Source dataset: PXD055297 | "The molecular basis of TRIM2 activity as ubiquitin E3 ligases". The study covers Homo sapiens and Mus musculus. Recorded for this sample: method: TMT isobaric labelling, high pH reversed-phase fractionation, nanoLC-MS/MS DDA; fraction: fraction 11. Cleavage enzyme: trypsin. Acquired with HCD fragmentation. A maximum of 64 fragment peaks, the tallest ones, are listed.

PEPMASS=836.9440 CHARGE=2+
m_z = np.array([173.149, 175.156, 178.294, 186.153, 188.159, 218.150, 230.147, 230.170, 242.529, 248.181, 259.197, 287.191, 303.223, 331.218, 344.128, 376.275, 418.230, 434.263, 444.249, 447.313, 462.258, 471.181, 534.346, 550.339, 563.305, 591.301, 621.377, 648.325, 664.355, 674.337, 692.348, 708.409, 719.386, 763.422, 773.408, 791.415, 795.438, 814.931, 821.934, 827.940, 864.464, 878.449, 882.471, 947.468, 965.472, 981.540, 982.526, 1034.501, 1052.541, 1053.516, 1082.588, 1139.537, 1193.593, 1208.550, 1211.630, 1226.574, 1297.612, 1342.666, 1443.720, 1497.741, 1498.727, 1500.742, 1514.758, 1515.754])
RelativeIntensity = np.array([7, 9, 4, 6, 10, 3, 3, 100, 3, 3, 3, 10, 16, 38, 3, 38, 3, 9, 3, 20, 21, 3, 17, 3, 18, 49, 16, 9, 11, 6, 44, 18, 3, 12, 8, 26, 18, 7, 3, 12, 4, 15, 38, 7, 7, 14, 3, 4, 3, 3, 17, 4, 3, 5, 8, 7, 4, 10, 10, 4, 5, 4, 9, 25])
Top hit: (+229.16)-TMETVSSSSSAK(+229.16) [0.99]
Monoisotopic mass: 1671.8755 Da; Mass error: -1.2 ppm; Explained intensity: 80%; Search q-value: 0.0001; Measured neutral mass: 1671.873 Da; Order not fixed by the main ion series: none
Annotated peaks:
230.170	tag ion
591.301	b3
692.348	b4
331.218	b1
376.275	y1
882.471	y7
791.415	b5
462.258	b2
447.313	y2
563.305	a3
795.438	y6
708.409	y5
534.346	y3
1082.588	y9
621.377	y4
303.223	a1
878.449	b6
981.540	y8
763.422	a5
827.940	precursor-H2O++
664.355	a4
1342.666	y11
434.263	a2
773.408	b5-H2O
1211.630	y10
1226.574	b10
947.468	b7-H2O
965.472	b7
674.337	b4-H2O
1297.612	b11
1034.501	b8-H2O
1139.537	b9
864.464	y7-H2O
444.249	b2-H2O